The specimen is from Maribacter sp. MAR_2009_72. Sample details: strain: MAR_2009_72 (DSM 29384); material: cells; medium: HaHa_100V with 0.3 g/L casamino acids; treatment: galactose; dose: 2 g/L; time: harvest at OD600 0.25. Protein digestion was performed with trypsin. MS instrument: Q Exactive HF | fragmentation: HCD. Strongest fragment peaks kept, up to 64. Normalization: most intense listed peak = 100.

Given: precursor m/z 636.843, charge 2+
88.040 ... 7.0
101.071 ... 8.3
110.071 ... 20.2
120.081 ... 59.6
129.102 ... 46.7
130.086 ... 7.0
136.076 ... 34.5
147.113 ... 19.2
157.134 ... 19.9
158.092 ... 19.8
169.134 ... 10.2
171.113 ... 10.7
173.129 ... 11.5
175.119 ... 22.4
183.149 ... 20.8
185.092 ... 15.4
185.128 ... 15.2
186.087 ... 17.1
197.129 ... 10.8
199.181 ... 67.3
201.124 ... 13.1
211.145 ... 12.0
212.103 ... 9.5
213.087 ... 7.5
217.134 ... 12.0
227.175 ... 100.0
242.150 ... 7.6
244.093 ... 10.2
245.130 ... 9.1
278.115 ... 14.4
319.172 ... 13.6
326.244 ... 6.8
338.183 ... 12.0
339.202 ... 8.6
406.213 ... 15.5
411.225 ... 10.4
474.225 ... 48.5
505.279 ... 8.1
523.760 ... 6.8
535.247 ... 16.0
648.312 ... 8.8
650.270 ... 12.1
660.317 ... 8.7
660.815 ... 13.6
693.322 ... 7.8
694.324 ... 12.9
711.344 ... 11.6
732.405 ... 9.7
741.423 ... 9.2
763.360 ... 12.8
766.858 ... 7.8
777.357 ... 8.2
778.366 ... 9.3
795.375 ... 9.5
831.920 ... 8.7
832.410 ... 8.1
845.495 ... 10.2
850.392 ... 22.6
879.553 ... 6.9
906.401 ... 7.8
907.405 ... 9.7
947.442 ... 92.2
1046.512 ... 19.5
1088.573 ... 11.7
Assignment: IIVPSIDTDSGR
P(correct): 0.99
Modifications: none | Formula: C54H93N15O20 | Bonds covered: 8 of 11 | Precursor neutral mass: 1271.671 Da | Stretches of unproven order: T8-D9, S10-G11
Annotation:
- imm(D), 88.040
- y1-NH3, 158.092
- int(VP-CO), 169.134
- int(SI-CO), 173.129
- y1, 175.119
- int(PS), 185.092
- int(VP), 197.129
- a2, 199.181
- int(SI), 201.124
- b2, 227.175
- y3, 319.172
- b3, 326.244
- y9(2+), 474.225
- y10(2+), 523.760
- y5, 535.247
- y6, 650.270
- y7, 763.360
- y8, 850.392
- y9, 947.442
- y10, 1046.512
Another precursor seems to contribute: NADQLNLVGMAK, 2+, precursor 637.33. Ions: y1 147.113, b2 186.087, y4 406.213, y5 505.279, y7 732.405, y8 845.495, y10 1088.573